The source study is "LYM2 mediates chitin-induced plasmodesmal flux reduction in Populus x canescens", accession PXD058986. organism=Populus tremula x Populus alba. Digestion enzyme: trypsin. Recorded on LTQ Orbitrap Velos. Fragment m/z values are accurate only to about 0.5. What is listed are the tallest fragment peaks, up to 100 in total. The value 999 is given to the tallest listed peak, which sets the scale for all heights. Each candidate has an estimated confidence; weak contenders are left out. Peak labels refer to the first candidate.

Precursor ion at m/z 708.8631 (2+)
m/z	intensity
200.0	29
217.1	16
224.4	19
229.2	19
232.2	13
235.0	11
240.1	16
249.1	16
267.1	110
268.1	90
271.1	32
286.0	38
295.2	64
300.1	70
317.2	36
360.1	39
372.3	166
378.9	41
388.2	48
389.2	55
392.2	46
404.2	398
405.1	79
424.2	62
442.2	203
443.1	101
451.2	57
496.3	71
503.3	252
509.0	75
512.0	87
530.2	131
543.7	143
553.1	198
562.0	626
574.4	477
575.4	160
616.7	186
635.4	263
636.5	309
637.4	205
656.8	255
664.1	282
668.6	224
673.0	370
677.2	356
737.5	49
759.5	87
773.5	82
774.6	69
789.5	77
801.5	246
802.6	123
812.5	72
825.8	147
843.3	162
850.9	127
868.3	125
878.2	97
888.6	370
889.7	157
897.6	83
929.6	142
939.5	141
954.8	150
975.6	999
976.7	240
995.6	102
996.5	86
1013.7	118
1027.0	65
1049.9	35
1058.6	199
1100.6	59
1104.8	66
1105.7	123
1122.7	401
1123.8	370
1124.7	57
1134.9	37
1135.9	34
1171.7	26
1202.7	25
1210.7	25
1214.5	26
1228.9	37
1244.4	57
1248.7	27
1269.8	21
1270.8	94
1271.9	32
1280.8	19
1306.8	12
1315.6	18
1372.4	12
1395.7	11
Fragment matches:
m/z 317.2: y3 +GLK
m/z 404.2: y4 +S
m/z 503.3: y5 +V
m/z 574.4: y6 +A
m/z 801.5: y8 +NL
m/z 888.6: y9 +S
m/z 975.6: y10 +S
m/z 1122.7: y11 +M[Oxidation]
m/z 562.0: y11++
m/z 1269.8: y12 +F
m/z 635.4: y12++
m/z 295.2: b2 +FF
m/z 442.2: b3 +M[Oxidation]
m/z 843.3: b7
m/z 1100.6: b10 +AVS
m/z 1270.8: b12 +GL
m/z 392.2: y8-H2O++
m/z 424.2: b3-H2O
m/z 995.6: b9-H2O
m/z 267.1: a2
m/z 405.1: y4 isotope
m/z 575.4: y6 isotope
m/z 802.6: y8 isotope
m/z 889.7: y9 isotope
m/z 976.7: y10 isotope
m/z 1271.9: b12 isotope
Possible peptides:
* FFM[Oxidation]SSNLAVSGLK 99%
Elemental formula: C64H101N15O19S
Monoisotopic mass: 1415.7119 Da
Mass error: -0.2 ppm
Matched intensity: 46%